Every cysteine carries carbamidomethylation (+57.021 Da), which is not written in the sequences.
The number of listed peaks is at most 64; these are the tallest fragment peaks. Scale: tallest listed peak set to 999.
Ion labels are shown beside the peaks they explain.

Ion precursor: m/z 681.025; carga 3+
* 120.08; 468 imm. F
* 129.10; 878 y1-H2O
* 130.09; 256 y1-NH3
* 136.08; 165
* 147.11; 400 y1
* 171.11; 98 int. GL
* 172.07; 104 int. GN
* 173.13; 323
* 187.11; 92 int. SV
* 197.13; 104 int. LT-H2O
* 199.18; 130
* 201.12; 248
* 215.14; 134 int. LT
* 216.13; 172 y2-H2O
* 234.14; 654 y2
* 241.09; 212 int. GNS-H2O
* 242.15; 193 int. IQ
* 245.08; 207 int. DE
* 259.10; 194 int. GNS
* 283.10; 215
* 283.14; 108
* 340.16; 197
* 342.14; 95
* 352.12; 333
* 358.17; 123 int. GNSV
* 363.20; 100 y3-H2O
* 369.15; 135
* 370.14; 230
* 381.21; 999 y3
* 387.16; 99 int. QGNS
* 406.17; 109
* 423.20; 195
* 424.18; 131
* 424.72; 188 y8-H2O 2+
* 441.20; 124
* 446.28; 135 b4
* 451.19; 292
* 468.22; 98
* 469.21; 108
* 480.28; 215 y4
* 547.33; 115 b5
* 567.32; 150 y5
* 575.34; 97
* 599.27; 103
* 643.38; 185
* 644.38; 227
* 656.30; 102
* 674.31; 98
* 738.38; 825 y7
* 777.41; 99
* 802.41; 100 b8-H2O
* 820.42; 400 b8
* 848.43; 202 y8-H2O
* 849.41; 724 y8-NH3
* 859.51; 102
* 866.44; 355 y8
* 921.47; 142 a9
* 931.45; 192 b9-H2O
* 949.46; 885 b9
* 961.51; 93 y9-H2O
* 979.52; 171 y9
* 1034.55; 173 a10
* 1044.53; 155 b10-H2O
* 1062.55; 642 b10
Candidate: KFGLTGTDELIQGNSVFSK, probability 0.99
Modifications: none
Chemical formula: C91H145N23O30
Calculated monoisotopic mass: 2040.0528 Da
Matched intensity: 73%
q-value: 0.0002
Protein's organism: Treponema denticola

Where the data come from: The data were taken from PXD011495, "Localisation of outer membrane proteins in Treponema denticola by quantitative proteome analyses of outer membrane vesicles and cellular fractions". Taxonomy: Treponema denticola ATCC 35405. Sample details: strain: ATCC 35405. Proteolysis was carried out with trypsin. Measurements were performed with Q Exactive as the instrument.